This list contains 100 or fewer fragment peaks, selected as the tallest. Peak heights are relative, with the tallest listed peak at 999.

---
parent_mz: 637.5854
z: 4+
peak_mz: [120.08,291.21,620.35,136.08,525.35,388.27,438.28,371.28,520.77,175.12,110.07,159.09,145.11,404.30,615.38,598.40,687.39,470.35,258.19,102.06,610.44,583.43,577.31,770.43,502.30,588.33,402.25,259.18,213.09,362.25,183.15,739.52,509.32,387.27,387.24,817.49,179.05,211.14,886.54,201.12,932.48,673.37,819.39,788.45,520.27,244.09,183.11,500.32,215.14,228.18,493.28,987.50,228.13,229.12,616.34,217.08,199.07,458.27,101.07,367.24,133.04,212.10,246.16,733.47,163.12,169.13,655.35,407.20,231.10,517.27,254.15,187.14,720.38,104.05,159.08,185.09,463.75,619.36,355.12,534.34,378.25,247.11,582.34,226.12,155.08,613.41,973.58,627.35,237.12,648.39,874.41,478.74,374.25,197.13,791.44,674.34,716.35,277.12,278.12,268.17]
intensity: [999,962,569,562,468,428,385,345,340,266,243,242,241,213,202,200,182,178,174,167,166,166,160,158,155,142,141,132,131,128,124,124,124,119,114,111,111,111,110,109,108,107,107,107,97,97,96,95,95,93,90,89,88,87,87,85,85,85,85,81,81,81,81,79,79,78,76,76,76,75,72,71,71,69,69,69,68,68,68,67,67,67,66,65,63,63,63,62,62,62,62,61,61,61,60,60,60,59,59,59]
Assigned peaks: 175.12 y1, 387.27 y3, 502.30 y4, 615.38 y5, 886.54 y8, 258.19 b1, 627.35 b4, 407.20 b6(2+), 463.75 b7(2+), 520.77 b8(2+), 577.31 b9(2+), 716.35 b11(2+), 102.06 imm. E, 104.05 imm. M, 110.07 imm. H, 136.08 imm. Y, 145.11 tag ion
Matches:
#1 (itraq4)-ITMHEGLNIYDTEGTLLDLVR (confident, 99%)
Mods: an iTRAQ 4-plex tag on the N-terminus
Calculated monoisotopic mass: 2546.3172 Da
Mass error: -1.9 ppm
Matched intensity: 21%
Backbone bonds with an ion: 12 of 20
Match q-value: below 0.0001
Protein match: Cation channel sperm-associated auxiliary subunit beta (Catsperb, A2RTF1)
Location: 135-155
Protein's organism: Mus musculus
Residues whose order the peaks leave open: T2-H4, E5-G6, Y10-D11, T12-E13, G14-L16, L19-V20

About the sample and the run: The sample comes from Mus musculus. The proteins underwent trypsin digestion. Mass spectrometer: Q Exactive.